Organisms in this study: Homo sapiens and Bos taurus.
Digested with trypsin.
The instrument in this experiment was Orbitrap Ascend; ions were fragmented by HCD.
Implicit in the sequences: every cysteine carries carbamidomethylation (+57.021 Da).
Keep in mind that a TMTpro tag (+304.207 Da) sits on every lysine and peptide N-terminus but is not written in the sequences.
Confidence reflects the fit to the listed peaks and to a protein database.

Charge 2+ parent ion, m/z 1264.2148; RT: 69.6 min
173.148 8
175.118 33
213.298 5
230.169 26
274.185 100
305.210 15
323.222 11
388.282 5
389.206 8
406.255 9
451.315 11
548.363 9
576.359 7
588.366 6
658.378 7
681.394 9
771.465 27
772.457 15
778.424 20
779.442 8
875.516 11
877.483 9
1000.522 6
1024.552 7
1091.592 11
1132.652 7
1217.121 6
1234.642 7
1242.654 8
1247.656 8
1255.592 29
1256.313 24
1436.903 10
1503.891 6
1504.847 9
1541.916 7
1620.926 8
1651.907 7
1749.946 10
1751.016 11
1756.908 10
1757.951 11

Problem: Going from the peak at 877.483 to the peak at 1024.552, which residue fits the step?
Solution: The two peaks differ by 147.069; this matches phenylalanine (F), residue mass 147.068.

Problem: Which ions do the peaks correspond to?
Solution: [(175.118, "y1 +R"), (274.185, "y2 +V"), (389.206, "y3 +D"), (658.378, "y6 +AVV"), (771.465, "y7 +L"), (1000.522, "y9 +ND"), (1503.891, "y11 +AK"), (875.516, "y13++ +VF"), (406.255, "b1 +T"), (576.359, "b3 +GI"), (778.424, "b5 +SD"), (877.483, "b6 +V"), (1024.552, "b7 +F"), (548.363, "a3"), (305.210, "intact tag")]

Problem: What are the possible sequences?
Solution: TGISDVFAKNDLAVVDVR
Conf.: very strong, 99%

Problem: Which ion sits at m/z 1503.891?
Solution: That peak, m/z 1503.891, is y11: the last 11 residues (AKNDLAVVDVR), charge 1+.

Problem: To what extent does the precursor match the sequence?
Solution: Since the calculated m/z is 1264.2224, the error works out to -6.0 ppm.